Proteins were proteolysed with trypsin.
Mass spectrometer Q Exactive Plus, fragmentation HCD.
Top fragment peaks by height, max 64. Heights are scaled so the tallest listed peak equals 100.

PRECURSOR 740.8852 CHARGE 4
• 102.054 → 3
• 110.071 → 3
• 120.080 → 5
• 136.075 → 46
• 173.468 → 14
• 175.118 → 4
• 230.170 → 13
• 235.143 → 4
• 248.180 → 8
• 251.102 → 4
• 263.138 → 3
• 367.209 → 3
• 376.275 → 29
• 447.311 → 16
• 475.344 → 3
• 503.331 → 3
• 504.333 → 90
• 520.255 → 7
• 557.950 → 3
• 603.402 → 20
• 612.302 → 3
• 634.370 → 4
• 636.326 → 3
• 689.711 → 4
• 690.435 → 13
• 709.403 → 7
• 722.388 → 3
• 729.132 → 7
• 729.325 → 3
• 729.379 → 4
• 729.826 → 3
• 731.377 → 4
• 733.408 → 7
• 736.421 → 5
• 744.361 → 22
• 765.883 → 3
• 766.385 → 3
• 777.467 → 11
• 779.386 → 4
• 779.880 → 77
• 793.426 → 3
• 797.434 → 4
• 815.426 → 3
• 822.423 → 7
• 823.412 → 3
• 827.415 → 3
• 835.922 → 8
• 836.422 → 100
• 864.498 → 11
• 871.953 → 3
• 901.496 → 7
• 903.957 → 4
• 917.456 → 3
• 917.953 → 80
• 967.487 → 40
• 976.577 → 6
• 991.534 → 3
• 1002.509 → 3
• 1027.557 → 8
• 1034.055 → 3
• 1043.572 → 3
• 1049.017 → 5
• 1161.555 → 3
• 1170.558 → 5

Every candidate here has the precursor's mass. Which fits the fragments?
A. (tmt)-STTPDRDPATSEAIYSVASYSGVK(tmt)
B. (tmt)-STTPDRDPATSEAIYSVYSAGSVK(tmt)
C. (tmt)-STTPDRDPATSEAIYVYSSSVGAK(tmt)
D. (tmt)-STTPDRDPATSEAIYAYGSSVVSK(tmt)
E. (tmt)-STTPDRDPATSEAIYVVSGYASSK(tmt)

The answer is C. Count of matched b and y ions: 9 for A, 11 for B, 17 for C, 8 for D and 11 for E.

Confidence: 0.99
Fragment ions: 836.422 -> b14^2, 504.333 -> y3, 917.953 -> b15^2, 779.880 -> b13^2, 136.075 -> immonium Y, 967.487 -> b16^2, 376.275 -> y1, 744.361 -> b12^2, 603.402 -> y4, 447.311 -> y2, 690.435 -> y5, 230.170 -> tag ion, 864.498 -> y7, 777.467 -> y6, 1027.557 -> y8, 1170.558 -> b20-18^2, 1049.017 -> b17^2, 251.102 -> internal YS, 235.143 -> internal YV-28, 731.377 -> b5, 827.415 -> b14-18^2, 263.138 -> internal YV, 1002.509 -> b7, 793.426 -> y13-17^2, 636.326 -> b10^2, 102.054 -> immonium E